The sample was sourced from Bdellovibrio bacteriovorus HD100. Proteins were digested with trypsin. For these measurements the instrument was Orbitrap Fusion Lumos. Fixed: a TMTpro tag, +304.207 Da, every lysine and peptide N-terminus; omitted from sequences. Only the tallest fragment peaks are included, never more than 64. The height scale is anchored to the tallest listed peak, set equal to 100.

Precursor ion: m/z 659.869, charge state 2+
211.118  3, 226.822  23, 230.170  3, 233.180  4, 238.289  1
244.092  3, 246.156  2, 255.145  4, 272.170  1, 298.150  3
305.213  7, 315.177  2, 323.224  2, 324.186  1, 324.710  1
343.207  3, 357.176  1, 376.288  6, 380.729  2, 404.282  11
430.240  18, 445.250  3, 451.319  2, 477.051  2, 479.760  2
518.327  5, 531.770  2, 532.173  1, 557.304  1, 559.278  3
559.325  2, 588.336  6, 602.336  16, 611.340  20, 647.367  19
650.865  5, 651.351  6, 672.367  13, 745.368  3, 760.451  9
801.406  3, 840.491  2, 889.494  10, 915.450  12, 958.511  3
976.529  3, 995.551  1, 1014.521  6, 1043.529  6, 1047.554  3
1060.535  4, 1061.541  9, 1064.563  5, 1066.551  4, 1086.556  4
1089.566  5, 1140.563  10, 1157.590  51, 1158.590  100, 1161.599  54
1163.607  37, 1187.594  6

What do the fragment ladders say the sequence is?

Precursor: m/z 659.869; charge: 2+; neutral mass: 1317.723 Da.

The y ladder begins at 19.018 (water plus a proton) and is read from the C-terminus:
y2 272.170: +253.152 = a gap consistent with P + R
y3 343.207: +71.037 = A
y4 430.240: +87.033 = S
y5 559.278: +129.038 = E
y6 672.367: +113.089 = L/I
y7 801.406: +129.039 = E
y8 915.450: +114.044 = N
Remaining mass between the last y ion and MH+: 403.28 = V with the terminal +304.21

b series (read from the N-terminus; start 1.007, a proton):
b1 404.282: +403.275 = V with the terminal +304.21
b2 518.327: +114.045 = N
b3 647.367: +129.040 = E
b4 760.451: +113.084 = L/I
b5 889.494: +129.043 = E
b6 976.529: +87.035 = S
b7 1047.554: +71.025 = A
Remainder from the last b ion to MH+ minus water: 253.17 = a gap consistent with P + R

The steps fix VNELESA[253.152 Da], where a mass stands for residues that they leave open. Read L as L or I.

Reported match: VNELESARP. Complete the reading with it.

- RP: calculated 253.154, observed 253.152
The peptide's calculated mass is 1317.721 Da.

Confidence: 99%
Fragment assignments:
y2	272.170
y3	343.207
y4	430.240
y5	559.278
y6	672.367
y7	801.406
y8	915.450
b1	404.282
b2	518.327
b3	647.367
b4	760.451
b5	889.494
b6	976.529
b7	1047.554
b8(2+)	602.336
y2-NH3	255.145
b6-H2O	958.511
a1	376.288
prec-H2O(2+)	650.865
prec-NH3(2+)	651.351
int(SAR)	315.177
int(NEL)	357.176
cleaved tag	305.213